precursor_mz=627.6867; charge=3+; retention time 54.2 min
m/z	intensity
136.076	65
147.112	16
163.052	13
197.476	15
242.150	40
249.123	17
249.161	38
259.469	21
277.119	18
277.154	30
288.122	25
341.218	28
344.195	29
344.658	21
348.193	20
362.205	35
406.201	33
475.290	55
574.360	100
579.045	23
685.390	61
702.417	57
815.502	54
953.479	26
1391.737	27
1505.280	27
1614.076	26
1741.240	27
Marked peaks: y5 at 574.360, imm. Y at 136.076, y6-NH3 at 685.390, y6 at 702.417, y4 at 475.290, y7 at 815.502, internal IQ at 242.150, a2 at 249.161, y3 at 362.205, b3 at 406.201, b2 at 277.154, y3-H2O at 344.195, internal IQV at 341.218, b8 at 953.479, internal SEA at 288.122, internal FIS at 348.193, internal EF at 277.119, internal EF-CO at 249.123, y1 at 147.112
Best match: YLEFISEAIIQVLQSK
Assignment confidence: 0.99
Elemental formula: C88H141N19O26 | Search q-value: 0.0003 | Neutral mass: 1880.038 Da | Residues the ladder does not order: Y1-L2, F4-A8, Q14-S15

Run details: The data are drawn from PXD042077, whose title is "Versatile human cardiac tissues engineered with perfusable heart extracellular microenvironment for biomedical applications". The material is from Sus scrofa domesticus. The sample: material: decellularized heart extracellular matrix hydrogel. Proteins were subjected to digestion with trypsin. These are HCD spectra acquired on Q Exactive HF.